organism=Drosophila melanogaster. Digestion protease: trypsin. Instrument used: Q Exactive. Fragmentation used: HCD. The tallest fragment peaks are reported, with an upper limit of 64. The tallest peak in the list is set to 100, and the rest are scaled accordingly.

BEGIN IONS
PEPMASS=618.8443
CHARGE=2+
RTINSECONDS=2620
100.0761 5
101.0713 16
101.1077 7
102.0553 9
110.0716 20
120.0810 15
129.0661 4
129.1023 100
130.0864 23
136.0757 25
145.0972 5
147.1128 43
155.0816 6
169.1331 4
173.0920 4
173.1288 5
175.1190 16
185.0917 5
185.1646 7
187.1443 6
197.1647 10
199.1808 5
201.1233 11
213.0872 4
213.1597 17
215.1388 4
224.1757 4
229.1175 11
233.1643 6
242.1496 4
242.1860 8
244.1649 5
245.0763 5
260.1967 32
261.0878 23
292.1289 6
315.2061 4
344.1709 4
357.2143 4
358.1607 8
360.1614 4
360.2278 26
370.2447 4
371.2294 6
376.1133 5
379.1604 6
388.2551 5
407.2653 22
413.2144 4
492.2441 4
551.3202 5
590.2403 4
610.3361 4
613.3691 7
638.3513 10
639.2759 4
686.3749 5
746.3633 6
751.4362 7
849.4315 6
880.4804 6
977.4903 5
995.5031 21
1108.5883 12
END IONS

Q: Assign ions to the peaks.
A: 101.0713 imm Q, 101.1077 a1+, 102.0553 imm E, 129.1023 y1-H2O+, 130.0864 y1-NH3+, 136.0757 imm Y, 147.1128 y1+, 224.1757 b2-H2O+, 242.1860 b2+, 260.1967 y2+, 357.2143 b3+, 358.1607 int. LDE, 370.2447 y3-H2O+, 371.2294 y3-NH3+, 379.1604 int. SYQ, 388.2551 y3+, 492.2441 int. LSYQ, 551.3202 y4+, 610.3361 prec-NH3++, 638.3513 y5+, 686.3749 b6+, 751.4362 y6+, 849.4315 b7+, 880.4804 y7+, 977.4903 b8+, 995.5031 y8+, 1108.5883 y9+

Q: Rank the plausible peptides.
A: KLDELSYQLK (confidence 99%)

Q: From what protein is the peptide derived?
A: Protein nutcracker (ntc, Q8SX86), residues 235 to 244.